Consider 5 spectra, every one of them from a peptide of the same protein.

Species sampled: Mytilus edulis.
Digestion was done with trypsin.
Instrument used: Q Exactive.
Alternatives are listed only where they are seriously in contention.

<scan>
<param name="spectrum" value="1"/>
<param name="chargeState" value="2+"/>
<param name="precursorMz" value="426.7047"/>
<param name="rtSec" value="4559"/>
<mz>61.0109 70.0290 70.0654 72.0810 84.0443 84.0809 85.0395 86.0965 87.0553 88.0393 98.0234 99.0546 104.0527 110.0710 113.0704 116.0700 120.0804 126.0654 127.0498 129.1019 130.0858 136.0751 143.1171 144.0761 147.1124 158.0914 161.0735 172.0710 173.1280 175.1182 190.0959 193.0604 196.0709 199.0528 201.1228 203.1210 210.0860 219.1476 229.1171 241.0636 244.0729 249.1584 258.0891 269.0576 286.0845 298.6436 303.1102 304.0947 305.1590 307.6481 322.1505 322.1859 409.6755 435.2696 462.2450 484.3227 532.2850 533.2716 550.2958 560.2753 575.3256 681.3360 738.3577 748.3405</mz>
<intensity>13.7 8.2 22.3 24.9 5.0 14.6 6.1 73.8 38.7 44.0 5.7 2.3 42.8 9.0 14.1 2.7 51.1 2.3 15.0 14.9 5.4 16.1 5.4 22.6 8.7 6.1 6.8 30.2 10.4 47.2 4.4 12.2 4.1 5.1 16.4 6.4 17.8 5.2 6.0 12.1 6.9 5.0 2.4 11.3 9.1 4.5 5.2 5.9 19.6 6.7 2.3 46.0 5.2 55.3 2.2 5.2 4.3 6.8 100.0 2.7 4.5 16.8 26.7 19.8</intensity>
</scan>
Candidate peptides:
  NGMDIFR - 0.99
Matched peaks:
- 86.0965: L/I immonium
- 87.0553: a1
- 88.0393: D immonium
- 104.0527: M immonium
- 120.0804: F immonium
- 144.0761: a2
- 158.0914: y1-NH3
- 172.0710: b2
- 175.1182: y1
- 201.1228: internal DI-CO
- 229.1171: internal DI
- 286.0845: b3-NH3
- 303.1102: b3
- 304.0947: internal GMD
- 305.1590: y2-NH3
- 322.1859: y2
- 435.2696: y3
- 532.2850: y4-H2O
- 533.2716: y4-NH3
- 550.2958: y4
- 681.3360: y5
- 738.3577: y6

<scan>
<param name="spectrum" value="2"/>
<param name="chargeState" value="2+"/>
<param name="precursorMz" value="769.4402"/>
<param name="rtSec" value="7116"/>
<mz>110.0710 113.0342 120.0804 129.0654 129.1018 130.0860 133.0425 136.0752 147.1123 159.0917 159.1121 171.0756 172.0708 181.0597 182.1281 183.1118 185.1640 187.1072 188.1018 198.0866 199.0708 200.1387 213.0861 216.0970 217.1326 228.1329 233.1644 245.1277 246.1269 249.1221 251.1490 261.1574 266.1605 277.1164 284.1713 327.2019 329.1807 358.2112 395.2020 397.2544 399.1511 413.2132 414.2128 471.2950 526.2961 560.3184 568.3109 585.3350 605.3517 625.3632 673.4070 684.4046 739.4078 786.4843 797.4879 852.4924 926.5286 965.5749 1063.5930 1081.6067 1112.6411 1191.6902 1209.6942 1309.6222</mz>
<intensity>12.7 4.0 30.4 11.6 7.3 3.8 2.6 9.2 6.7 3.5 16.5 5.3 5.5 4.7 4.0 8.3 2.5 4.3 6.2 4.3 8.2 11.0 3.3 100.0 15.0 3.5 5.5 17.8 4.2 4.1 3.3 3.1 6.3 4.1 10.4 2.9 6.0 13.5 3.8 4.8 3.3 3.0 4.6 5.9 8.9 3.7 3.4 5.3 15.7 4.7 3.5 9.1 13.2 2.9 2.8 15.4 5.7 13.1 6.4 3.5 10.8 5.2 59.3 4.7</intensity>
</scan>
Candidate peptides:
  TNIPFLLNVLEHK - 0.99
Matched peaks:
- 110.0710: H immonium
- 120.0804: F immonium
- 129.1018: y1-H2O
- 130.0860: y1-NH3
- 147.1123: y1
- 188.1018: a2
- 198.0866: b2-H2O
- 199.0708: b2-NH3
- 200.1387: internal NI-CO
- 216.0970: b2
- 217.1326: internal PF-CO
- 228.1329: internal NI
- 233.1644: internal FL-CO
- 245.1277: internal PF
- 261.1574: internal FL
- 266.1605: y2-H2O
- 284.1713: y2
- 327.2019: internal LNV
- 329.1807: b3
- 358.2112: internal IPF
- 395.2020: y3-H2O
- 413.2132: y3
- 471.2950: internal IPFL
- 526.2961: y4
- 585.3350: internal PFLLN
- 605.3517: y10++
- 625.3632: y5
- 684.4046: internal PFLLNV
- 739.4078: y6
- 852.4924: y7
- 965.5749: y8
- 1112.6411: y9
- 1191.6902: y10-H2O
- 1209.6942: y10

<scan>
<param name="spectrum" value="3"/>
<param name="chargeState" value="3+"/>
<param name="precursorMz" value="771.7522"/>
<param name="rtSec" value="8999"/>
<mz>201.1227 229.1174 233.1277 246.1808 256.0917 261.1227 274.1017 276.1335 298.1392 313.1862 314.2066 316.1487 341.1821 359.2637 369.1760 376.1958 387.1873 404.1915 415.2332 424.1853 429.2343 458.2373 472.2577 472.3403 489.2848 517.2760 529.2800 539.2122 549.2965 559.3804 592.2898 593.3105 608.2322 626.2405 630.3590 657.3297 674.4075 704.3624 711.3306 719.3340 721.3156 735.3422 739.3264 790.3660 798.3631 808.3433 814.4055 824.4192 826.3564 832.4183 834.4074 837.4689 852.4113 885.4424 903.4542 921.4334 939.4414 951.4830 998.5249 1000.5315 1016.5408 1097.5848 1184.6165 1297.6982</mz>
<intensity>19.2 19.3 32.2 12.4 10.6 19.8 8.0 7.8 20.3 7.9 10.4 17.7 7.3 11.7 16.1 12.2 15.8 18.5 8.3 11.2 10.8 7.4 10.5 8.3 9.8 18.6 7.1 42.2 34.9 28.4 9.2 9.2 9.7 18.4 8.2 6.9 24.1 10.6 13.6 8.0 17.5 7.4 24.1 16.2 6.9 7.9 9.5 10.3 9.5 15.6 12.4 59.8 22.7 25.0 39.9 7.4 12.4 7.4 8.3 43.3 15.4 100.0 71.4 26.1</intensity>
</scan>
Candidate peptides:
  LDSALGFAGAIISPYYDSLLVK - 0.99
Matched peaks:
- 201.1227: a2
- 229.1174: b2
- 233.1277: internal PY-CO
- 246.1808: y2
- 256.0917: internal DSA-H2O
- 261.1227: internal PY
- 274.1017: internal DSA
- 276.1335: internal GFA
- 298.1392: b3-H2O
- 313.1862: internal AGAI
- 314.2066: internal IIS
- 316.1487: b3
- 359.2637: y3
- 369.1760: b4-H2O
- 387.1873: b4
- 424.1853: internal PYY
- 429.2343: internal DSLL
- 539.2122: internal PYYD
- 549.2965: y9++
- 559.3804: y5
- 626.2405: internal PYYDS
- 674.4075: y6
- 704.3624: b7
- 739.3264: internal PYYDSL
- 814.4055: b9-H2O
- 832.4183: b9
- 837.4689: y7
- 885.4424: b10-H2O
- 903.4542: b10
- 998.5249: b11-H2O
- 1000.5315: y8
- 1016.5408: b11
- 1097.5848: y9
- 1184.6165: y10
- 1297.6982: y11

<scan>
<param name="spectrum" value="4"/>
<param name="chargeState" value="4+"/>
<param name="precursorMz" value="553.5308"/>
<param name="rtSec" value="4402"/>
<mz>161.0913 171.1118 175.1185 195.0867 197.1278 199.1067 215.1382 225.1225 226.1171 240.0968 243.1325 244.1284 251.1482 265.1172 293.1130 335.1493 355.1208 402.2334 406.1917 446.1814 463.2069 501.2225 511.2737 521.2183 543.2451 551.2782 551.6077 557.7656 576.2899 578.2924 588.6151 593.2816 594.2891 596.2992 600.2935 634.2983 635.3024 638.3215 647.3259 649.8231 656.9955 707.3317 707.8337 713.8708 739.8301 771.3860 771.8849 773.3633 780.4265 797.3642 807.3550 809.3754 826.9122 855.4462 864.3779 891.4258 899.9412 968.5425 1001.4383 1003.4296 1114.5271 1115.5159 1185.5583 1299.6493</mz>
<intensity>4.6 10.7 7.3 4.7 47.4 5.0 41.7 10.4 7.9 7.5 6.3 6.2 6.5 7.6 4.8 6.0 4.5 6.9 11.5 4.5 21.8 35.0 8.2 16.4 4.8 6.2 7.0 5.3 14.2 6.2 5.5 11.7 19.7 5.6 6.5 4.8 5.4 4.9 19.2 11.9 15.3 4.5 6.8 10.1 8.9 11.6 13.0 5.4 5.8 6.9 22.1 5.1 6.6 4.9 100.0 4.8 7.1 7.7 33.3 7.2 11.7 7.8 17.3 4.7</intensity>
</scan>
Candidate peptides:
  EIGLEQDKIALHGC(cam)AIQC(cam)R - 0.99
Matched peaks:
- 171.1118: internal IG
- 175.1185: y1
- 195.0867: internal HG
- 215.1382: a2
- 225.1225: b2-H2O
- 243.1325: b2
- 244.1284: internal DK
- 251.1482: internal LH
- 335.1493: y2
- 446.1814: y3-NH3
- 463.2069: y3
- 501.2225: y8++
- 557.7656: y9++
- 576.2899: y4
- 593.2816: y10++
- 600.2935: y15+++
- 647.3259: y5
- 649.8231: y11++
- 656.9955: y17+++
- 713.8708: y12++
- 771.3860: y13++
- 771.8849: y13++ isotope
- 807.3550: y6
- 864.3779: y7
- 891.4258: y15-NH3++
- 899.9412: y15++
- 1001.4383: y8
- 1114.5271: y9
- 1185.5583: y10

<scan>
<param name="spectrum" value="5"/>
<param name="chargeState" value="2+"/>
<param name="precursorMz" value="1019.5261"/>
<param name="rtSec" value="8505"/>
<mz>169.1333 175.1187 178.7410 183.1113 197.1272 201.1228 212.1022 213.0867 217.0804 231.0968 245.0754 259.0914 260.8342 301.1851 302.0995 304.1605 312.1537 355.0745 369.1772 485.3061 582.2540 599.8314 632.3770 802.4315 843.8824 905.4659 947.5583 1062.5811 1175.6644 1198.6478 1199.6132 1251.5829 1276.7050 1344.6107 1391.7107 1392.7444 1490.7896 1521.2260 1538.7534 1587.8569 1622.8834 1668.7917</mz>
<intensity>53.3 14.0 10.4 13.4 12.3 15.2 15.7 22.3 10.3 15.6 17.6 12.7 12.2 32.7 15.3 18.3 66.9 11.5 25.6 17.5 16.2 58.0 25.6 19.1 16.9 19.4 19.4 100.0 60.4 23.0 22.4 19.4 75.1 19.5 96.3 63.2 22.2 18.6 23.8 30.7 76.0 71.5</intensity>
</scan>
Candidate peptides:
  ETYGPVDTLDTTLFLAGPK - 0.99
Matched peaks:
- 213.0867: b2-H2O
- 231.0968: b2
- 301.1851: y3
- 312.1537: internal PVD
- 369.1772: internal GPVD
- 485.3061: y5
- 632.3770: y6
- 947.5583: y9
- 1062.5811: y10
- 1175.6644: y11
- 1276.7050: y12
- 1490.7896: y14
- 1587.8569: y15

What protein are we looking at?
pyruvate carboxylase (MEDL_25754, A0A8S3RTJ0).

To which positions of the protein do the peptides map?
EIGLEQDKIALHGCAIQCR (374-392), LDSALGFAGAIISPYYDSLLVK (422-443), TNIPFLLNVLEHK (472-484), NGMDIFR (714-720), ETYGPVDTLDTTLFLAGPK (1080-1098).

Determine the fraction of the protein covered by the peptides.
They cover 80 of 1237 residues (6%).